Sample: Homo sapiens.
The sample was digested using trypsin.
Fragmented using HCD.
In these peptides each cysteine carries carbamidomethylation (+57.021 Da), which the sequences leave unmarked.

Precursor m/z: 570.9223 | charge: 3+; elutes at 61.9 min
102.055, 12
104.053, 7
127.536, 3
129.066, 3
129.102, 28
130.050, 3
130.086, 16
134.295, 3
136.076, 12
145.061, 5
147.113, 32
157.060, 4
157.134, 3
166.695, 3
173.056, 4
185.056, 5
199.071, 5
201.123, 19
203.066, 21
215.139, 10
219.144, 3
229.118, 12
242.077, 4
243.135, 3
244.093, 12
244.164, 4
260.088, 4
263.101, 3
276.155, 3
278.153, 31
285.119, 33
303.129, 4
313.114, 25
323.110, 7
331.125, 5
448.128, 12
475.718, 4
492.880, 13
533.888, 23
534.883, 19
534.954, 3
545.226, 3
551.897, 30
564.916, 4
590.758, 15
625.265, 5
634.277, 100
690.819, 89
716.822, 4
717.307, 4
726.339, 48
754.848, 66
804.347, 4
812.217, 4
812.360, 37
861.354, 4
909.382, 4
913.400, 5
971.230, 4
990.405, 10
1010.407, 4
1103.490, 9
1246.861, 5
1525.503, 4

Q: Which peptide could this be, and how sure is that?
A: SN[+0.9840]GALSTEEREEEMK
Conf.: confident
Other contenders: n/a

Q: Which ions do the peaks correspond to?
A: [(102.055, "imm E"), (104.053, "imm M"), (129.066, "internal GA"), (129.102, "y1-H2O"), (130.086, "y1-NH3"), (145.061, "internal N[+0.9840]G-CO"), (147.113, "y1"), (173.056, "internal N[+0.9840]G"), (185.056, "b2-H2O"), (201.123, "internal LS"), (203.066, "b2"), (242.077, "b3-H2O"), (244.093, "internal N[+0.9840]GA"), (260.088, "b3"), (278.153, "y2"), (303.129, "a4"), (313.114, "b4-H2O"), (331.125, "b4"), (475.718, "y7++"), (564.916, "precursor-H2O+++"), (590.758, "y9++"), (634.277, "y10++"), (690.819, "y11++"), (717.307, "b13++"), (726.339, "y12++"), (754.848, "y13++"), (812.360, "y14++")]

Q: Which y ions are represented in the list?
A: y1, y2, y7, y9, y10, y11, y12, y13 and y14.

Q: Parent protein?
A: ELKS/Rab6-interacting/CAST family member 1 (ERC1, Q8IUD2), residues 410 to 424.

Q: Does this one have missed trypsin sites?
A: Missed sites: 1, after R10.

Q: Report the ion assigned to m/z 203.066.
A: The identity of the m/z 203.066 peak is b2: the first 2 residues (SN), charge 1+.